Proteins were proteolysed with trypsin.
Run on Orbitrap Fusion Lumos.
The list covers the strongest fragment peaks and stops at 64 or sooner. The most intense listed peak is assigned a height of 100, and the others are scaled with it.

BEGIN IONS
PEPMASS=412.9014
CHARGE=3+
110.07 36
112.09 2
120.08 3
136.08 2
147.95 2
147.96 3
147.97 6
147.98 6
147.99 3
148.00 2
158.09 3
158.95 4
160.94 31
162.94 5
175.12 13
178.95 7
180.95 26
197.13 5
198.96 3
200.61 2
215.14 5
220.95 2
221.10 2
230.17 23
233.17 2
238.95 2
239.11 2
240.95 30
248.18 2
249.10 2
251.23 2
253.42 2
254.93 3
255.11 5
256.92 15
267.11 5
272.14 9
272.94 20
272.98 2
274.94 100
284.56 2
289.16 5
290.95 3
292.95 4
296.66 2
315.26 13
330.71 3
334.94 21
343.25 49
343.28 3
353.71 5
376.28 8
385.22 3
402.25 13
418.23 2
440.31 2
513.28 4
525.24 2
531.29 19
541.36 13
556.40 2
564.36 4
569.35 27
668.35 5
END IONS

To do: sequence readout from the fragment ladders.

Neutral precursor mass: 1235.682 Da, from m/z 412.9014 at charge 3+.

y ladder from the C-terminus, baseline water + proton = 19.018:
y1 175.12: +156.10 = R
y2 289.16: +114.04 = N
y3 402.25: +113.09 = L/I
y4 531.29: +129.04 = E
y5 668.35: +137.06 = H
Interval from the last y ion to the full peptide (MH+): 568.34 = an unresolved gap

b series read N-terminus first; origin at a proton (1.007):
b1 343.25: +342.24 = L/I with the terminal +229.16
b2 440.31: +97.06 = P
b3 569.35: +129.04 = E

The peptide matched here is (tmt)-LPEHEINR; its mass is calculated as 1235.683 Da. These steps cannot tell L from I.

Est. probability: 99%
Peak labels:
110.07 → immonium H
112.09 → immonium R-NH3
158.09 → y1-NH3
175.12 → y1
230.17 → whole tag
272.14 → y2-NH3
289.16 → y2
315.26 → a1
343.25 → b1
353.71 → b4 2+
385.22 → y3-NH3
402.25 → y3
418.23 → b5 2+
440.31 → b2
513.28 → y4-H2O
531.29 → y4
541.36 → a3
569.35 → b3
668.35 → y5